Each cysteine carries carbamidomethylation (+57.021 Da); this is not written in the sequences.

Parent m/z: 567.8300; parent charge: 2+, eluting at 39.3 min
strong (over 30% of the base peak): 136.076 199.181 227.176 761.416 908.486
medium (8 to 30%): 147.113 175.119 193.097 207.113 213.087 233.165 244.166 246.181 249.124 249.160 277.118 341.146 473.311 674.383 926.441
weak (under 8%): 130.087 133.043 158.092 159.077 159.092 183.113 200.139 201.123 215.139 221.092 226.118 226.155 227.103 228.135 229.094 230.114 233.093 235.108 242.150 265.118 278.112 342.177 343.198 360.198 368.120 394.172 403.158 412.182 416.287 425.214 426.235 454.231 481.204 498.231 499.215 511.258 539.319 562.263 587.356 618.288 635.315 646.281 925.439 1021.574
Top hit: ILFSSNGGIVK 99%
Modified residues: none
Explained intensity: 45%
Bond coverage: 9 of 10
Measured neutral mass: 1133.645 Da
Order taken from the database: G8-I9
Fragment matches: 130.087 y1-NH3, 147.113 y1, 199.181 a2, 207.113 internal FS-CO, 227.176 b2, 228.135 internal GGI, 229.094 internal NGG, 235.108 internal FS, 246.181 y2, 342.177 internal NGGI, 416.287 y4, 473.311 y5, 587.356 y6, 674.383 y7, 761.416 y8, 908.486 y9, 1021.574 y10

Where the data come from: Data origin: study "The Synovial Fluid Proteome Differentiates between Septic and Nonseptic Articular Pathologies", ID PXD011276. The biological source of the sample is Equus caballus. Recorded for this sample: material: synovial fluid; health: healthy; collection: post mortem, abattoir; extract: ProteoMiner low-abundance protein enrichment, on-bead tryptic digest. Protease: trypsin. Tandem mass spectra were obtained on Q Exactive.